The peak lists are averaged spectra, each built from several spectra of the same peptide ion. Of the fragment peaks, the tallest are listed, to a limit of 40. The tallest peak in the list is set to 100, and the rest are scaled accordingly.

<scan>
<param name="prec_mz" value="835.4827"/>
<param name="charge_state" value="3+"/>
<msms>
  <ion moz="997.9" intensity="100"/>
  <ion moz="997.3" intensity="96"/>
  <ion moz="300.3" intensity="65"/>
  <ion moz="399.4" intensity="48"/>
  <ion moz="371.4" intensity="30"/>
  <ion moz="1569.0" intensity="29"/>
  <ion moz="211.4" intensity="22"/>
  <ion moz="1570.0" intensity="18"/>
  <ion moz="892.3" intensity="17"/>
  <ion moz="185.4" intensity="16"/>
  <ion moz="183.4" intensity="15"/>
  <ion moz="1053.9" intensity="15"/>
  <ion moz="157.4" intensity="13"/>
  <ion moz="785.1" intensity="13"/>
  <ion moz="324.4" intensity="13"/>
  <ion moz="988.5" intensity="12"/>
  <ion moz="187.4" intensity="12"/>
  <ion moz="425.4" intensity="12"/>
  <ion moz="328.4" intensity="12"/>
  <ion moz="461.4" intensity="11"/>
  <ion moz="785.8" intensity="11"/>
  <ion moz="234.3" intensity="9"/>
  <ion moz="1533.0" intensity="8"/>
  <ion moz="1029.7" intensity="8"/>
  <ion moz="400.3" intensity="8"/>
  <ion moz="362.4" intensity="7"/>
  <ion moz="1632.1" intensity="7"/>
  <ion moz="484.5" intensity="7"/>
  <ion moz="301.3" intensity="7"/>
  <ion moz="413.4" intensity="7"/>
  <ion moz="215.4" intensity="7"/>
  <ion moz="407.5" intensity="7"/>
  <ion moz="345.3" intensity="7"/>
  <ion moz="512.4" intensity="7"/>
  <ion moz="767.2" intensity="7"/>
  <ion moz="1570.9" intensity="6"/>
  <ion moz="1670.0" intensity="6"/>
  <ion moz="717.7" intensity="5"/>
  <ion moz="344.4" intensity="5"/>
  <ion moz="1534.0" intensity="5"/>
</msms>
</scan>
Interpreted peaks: y2 234.3 | y3 362.4 | y4 461.4 | y9 1029.7 | y14 1569.0 | y14++ 785.1 | y15 1670.0 | y16++ 892.3 | y18++ 997.3 | y19++ 1053.9 | b2 185.4 | b3 300.3 | b4 399.4 | b5 512.4 | b15 1632.1 | y3-H2O 344.4 | y3-NH3 345.3 | y18-H2O++ 988.5 | a2 157.4 | a4 371.4 | a5 484.5 | b4 isotope 400.3 | y14 isotope 1570.0
Hits:
* ALDVIPLLTPEVVDRIEAVVQSK: very strong
Matched intensity: 64%
Residues the ladder does not order: A1-L2, P6-L7, P10-D14, I16-V19, S22-K23

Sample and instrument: In terms of species, the sample is from Zea mays. Fragmentation type: HCD. MS2 resolution: low (0.5 m/z tolerance).